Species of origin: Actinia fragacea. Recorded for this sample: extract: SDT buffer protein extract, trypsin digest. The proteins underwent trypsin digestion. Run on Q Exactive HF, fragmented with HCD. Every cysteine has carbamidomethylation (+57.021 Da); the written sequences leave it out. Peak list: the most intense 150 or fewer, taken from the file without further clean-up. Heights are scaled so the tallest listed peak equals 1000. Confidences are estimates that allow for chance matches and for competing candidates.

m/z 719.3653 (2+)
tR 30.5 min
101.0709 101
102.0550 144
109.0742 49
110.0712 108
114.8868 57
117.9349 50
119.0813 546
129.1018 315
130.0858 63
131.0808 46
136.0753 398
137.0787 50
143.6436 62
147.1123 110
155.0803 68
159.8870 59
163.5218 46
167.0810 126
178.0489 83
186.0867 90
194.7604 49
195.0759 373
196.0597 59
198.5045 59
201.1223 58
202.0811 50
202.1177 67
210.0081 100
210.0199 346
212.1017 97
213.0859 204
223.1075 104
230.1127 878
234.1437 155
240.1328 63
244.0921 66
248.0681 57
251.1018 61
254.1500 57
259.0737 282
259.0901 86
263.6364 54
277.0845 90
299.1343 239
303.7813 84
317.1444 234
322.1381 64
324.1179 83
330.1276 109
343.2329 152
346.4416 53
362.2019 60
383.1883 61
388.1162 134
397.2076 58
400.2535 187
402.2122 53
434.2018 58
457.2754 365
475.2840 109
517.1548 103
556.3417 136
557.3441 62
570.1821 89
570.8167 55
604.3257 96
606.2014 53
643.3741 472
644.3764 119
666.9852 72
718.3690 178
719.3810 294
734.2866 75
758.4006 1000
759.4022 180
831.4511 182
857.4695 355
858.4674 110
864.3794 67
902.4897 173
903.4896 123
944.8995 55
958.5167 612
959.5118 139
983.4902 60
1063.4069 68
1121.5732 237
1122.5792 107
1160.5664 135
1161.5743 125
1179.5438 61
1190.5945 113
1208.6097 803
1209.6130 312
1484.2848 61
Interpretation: TQSYTVN[Deamidated]SVGGPVK [99%]
Theoretical neutral mass: 1436.7147 Da | Intensity explained: 57% | Cleavages seen: 11 of 13 | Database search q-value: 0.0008 | Source protein: Band 4.1-like protein 1 (LOC116288924, A0A6P8HGD4) | Protein positions: 724-737 | Observed mass: 1436.716 Da | Residues whose order the peaks leave open: T1-Q2, P12-V13
Assignments: 101.0709 is Imm-Q, 129.1018 is y1-H2O, 130.0858 is y1-NH3, 136.0753 is Imm-Y, 137.0787 is Imm-Y 13C, 147.1123 is y1, 155.0803 is int(GP), 201.1223 is int(TV), 202.1177 is a2, 212.1017 is b2-H2O, 213.0859 is b2-NH3, 223.1075 is int(SY-CO), 230.1127 is b2, 251.1018 is int(SY), 254.1500 is int(GPV), 299.1343 is b3-H2O, 317.1444 is b3, 343.2329 is y3, 400.2535 is y4, 457.2754 is y5, 556.3417 is y6, 557.3441 is y6 13C, 643.3741 is y7, 644.3764 is y7 13C, 758.4006 is y8, 759.4022 is y8 13C, 857.4695 is y9, 858.4674 is y9 13C, 958.5167 is y10, 959.5118 is y10 13C, 1121.5732 is y11, 1122.5792 is y11 13C, 1190.5945 is y12-H2O, 1208.6097 is y12, 1209.6130 is y12 13C